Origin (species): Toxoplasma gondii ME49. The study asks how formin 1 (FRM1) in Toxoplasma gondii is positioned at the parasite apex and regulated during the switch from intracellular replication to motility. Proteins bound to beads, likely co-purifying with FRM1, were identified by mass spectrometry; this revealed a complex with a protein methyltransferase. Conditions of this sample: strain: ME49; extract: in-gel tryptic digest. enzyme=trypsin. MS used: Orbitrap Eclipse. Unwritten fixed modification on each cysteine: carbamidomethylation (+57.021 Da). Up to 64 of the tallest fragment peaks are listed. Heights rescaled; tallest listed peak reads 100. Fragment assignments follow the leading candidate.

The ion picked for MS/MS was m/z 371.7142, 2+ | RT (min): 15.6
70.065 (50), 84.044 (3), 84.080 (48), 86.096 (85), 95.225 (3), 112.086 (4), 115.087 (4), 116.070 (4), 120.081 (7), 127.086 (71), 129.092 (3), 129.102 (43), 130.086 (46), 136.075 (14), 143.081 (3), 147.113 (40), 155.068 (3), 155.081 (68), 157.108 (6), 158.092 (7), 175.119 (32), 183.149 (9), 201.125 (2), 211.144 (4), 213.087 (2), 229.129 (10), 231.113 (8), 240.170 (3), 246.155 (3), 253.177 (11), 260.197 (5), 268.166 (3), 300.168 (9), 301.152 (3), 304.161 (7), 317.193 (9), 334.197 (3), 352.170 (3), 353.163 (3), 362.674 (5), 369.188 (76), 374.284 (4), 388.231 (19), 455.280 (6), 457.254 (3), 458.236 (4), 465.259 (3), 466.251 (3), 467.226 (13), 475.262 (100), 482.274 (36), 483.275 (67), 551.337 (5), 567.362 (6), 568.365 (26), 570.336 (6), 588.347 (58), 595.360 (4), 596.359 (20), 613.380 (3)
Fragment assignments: 175.119 is y1; 246.155 is y2; 317.193 is y3; 388.231 is y4; 475.262 is y5; 588.347 is y6; 155.081 is b2; 268.166 is b3; 157.108 is y1-H2O; 158.092 is y1-NH3; 229.129 is y2-NH3; 300.168 is y3-NH3; 457.254 is y5-H2O; 458.236 is y5-NH3; 570.336 is y6-H2O; 334.197 is y7-H2O²⁺; 127.086 is a2; 240.170 is a3; 115.087 is internal AA-CO; 143.081 is internal AA; 183.149 is internal PL-CO; 201.125 is internal LS; 211.144 is internal PL; 301.152 is internal SAAA; 70.065 is immonium P; 86.096 is immonium L/I; 112.086 is immonium R-NH3
Top candidate: GPLSAAAR - 0.99
Theoretical neutral mass: 741.4133 Da
Cleavages seen: 6 of 7
From protein: Eukaryotic translation initiation factor 5B (TGME49_214270, S8GDQ5)
Measured neutral mass: 741.414 Da
Stretches of unproven order: G1-P2